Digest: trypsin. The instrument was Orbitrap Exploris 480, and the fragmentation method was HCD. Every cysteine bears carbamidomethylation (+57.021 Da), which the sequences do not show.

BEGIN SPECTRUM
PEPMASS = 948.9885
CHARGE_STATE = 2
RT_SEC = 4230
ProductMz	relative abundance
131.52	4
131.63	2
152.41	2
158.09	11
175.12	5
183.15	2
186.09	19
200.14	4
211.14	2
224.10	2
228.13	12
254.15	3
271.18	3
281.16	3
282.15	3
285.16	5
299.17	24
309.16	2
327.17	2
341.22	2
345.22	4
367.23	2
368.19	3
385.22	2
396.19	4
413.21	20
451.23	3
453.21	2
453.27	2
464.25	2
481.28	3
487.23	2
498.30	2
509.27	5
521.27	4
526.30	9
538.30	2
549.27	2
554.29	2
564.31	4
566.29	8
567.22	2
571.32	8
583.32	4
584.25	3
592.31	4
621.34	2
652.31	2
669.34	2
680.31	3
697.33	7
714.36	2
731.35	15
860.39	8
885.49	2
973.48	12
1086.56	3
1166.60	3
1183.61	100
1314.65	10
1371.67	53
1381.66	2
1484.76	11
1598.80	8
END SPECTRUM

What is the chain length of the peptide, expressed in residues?
Peptide length = 17 residues.

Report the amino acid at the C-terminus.
R = arginine.

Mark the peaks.
175.12	y1 +R
345.22	y3 +AV
571.32	y5 +PE
731.35	y6 +C
860.39	y7 +E
973.48	y8 +L
1086.56	y9 +I
1183.61	y10 +P
592.31	y10++
1314.65	y11 +M
1371.67	y12 +G
1484.76	y13 +I
1598.80	y14 +N
186.09	b2 +NA
299.17	b3 +L
413.21	b4 +N
526.30	b5 +I
583.32	b6 +G
714.36	b7 +M
554.29	y5-NH3
1166.60	y10-NH3
281.16	b3-H2O
282.15	b3-NH3
396.19	b4-NH3
509.27	b5-NH3
566.29	b6-NH3
697.33	b7-NH3
158.09	a2
271.18	a3
385.22	a4
498.30	a5
183.15	internal PI-CO
200.14	internal LN-CO
211.14	internal PI
228.13	internal LN
285.16	internal NIG
341.22	internal LNI
453.27	internal PILE

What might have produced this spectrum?
NALNIGMPILECPEAVR - near certain, 99%

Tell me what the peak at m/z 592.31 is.
The identity of the m/z 592.31 peak is y10++: the last 10 residues (PILECPEAVR), charge 2+.

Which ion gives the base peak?
The identity of the m/z 1183.61 peak is y10: the last 10 residues (PILECPEAVR), charge 1+.

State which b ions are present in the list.
b2, b3, b4, b5, b6 and b7.

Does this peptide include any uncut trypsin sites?
Zero.